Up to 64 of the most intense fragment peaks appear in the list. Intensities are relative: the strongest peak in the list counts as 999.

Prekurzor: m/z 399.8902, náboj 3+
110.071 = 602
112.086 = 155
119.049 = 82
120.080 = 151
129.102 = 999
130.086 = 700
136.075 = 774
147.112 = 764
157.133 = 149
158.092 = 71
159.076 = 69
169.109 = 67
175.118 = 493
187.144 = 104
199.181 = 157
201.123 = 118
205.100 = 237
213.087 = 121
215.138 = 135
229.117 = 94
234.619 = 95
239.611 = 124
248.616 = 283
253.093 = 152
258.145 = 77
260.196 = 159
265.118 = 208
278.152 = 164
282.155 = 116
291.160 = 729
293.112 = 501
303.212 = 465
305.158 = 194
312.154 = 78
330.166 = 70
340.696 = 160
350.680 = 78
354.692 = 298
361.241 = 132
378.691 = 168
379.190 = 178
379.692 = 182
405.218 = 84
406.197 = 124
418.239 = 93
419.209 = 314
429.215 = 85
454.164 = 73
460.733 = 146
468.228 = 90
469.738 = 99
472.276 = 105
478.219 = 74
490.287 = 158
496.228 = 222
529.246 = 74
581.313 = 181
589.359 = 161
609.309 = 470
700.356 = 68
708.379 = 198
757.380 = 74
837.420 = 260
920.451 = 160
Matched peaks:
147.11,y1 +K
260.20,y2 +L
361.24,y3 +T
490.29,y4 +E
589.36,y5 +V
205.10,b3^2 +HRD
496.23,b4 +S
248.62,b4^2
609.31,b5 +I
305.16,b5^2
708.38,b6 +V
354.69,b6^2
837.42,b7 +E
419.21,b7^2
469.74,b8^2 +T
129.10,y1-H2O
130.09,y1-NH3
472.28,y4-H2O
478.22,b4-H2O
239.61,b4-H2O^2
920.45,b8-H2O
460.73,b8-H2O^2
468.23,a4
581.31,a5
187.14,internal-TL-CO
201.12,internal-SI
215.14,internal-TL
229.12,internal-VE
312.15,internal-VET-H2O
330.17,internal-VET
110.07,imm. H
112.09,imm. R-NH3
ID: HRDSIVETLK
Confidence: almost certain
Elemental formula: C51H88N16O17 | Error: -2.1 ppm | Matched intensity: 56% | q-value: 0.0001 | Order taken from the database: H1-D3

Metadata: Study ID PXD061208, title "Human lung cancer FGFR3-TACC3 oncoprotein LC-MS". organism=Homo sapiens. Sample conditions: strain: A549; material: cell lysate immunoprecipitate; genotype: FGFR3 overexpression; extract: anti-FLAG immunoprecipitation. The protease used was trypsin. Fragment spectra were generated by HCD and measured on Orbitrap Exploris 480.